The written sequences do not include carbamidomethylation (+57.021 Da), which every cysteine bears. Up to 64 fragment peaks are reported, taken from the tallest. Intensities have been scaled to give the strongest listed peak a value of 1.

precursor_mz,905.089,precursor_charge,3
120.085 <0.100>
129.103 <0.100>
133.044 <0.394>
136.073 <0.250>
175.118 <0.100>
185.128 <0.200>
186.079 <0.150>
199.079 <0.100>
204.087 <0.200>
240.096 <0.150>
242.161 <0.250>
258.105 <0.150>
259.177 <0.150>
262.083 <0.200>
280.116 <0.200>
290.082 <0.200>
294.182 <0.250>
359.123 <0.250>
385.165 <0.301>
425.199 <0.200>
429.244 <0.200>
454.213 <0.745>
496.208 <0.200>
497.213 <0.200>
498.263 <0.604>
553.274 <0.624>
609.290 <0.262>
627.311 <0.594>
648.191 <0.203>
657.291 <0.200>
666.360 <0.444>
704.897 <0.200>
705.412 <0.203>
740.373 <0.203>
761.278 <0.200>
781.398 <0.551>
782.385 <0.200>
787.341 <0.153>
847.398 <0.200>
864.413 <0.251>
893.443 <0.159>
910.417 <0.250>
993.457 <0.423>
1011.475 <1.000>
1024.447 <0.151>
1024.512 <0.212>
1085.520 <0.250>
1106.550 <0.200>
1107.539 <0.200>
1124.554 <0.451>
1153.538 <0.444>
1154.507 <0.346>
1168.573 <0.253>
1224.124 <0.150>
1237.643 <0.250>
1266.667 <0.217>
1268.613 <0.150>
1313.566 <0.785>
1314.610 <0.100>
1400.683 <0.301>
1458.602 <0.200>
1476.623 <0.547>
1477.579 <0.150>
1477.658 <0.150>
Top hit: IAGQQEPGTELLYCENEDLVCFK (near certain, 99%)
PTMs: only the fixed ones | Molecular formula: C117H181N29O41S2 | Intensity explained: 62% | Cleavages seen: 14 of 22 | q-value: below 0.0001 | Protein match: Adenosine 5'-monophosphoramidase HINT3 (HINT3, A0A8D0JUM2) | Position in protein: 53-75 | Neutral mass: 2712.245 Da
Peak labels:
* 1011.48 = b10
* 1313.57 = y10
* 454.21 = y3
* 553.27 = y4
* 498.26 = b5
* 627.31 = b6
* 781.40 = b8
* 1476.62 = y11
* 1124.55 = b11
* 666.36 = y5
* 1153.54 = y9
* 993.46 = b10-H2O
* 133.04 = immonium C(cam)
* 1400.68 = b13
* 609.29 = b6-H2O
* 864.41 = b9-H2O
* 136.07 = immonium Y
* 294.18 = y2
* 359.12 = int(NED)
* 910.42 = y7
* 1237.64 = b12
* 185.13 = b2
* 290.08 = int(CE)
* 657.29 = y10^2+
* 1106.55 = b11-H2O
* 1107.54 = b11-NH3
* 1458.60 = y11-H2O
* 129.10 = y1-H2O

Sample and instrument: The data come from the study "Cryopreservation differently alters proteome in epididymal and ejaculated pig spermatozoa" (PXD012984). Taxon: Sus scrofa domesticus. Conditions of this sample: material: spermatozoa. Proteolysis was carried out with trypsin. The peptides were measured on TripleTOF 5600.